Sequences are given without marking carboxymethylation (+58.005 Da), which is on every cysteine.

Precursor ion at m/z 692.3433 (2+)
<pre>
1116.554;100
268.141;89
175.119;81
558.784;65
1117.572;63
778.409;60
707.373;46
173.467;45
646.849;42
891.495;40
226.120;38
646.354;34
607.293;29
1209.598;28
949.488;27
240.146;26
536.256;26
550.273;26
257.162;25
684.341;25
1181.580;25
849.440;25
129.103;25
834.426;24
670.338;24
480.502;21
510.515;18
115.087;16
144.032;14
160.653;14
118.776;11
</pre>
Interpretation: (-17.03)-QRPGQQVATCVR
P(correct): 0.99
Modifications: cyclisation to pyroglutamate on the N-terminus | Formula: C56H94N20O19S | Precursor mass error: -0.3 ppm | Bonds covered: 6 of 11 | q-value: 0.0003 | Protein: Cold shock domain-containing protein E1 (CSDE1, O75534) | Species: Homo sapiens
Labelled peaks: 175.119 [y1], 240.146 [a2], 257.162 [y2-NH3], 268.141 [b2], 536.256 [y4], 550.273 [b5], 558.784 [y10(2+)], 607.293 [y5], 834.426 [y7], 949.488 [b9], 1116.554 [y10], 1181.580 [a11], 1209.598 [b11]

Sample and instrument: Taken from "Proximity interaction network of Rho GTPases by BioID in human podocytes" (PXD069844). Organism(s): Homo sapiens. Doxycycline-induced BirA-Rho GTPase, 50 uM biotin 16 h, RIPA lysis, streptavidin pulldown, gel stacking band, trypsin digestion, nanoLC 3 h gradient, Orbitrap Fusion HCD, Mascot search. Recorded for this sample: material: immortalized podocytes, streptavidin pulldown; treatment: BioID bait Cdc42; genotype: wild type. The enzyme used for digestion was trypsin. The mass spectrometer was Orbitrap Fusion.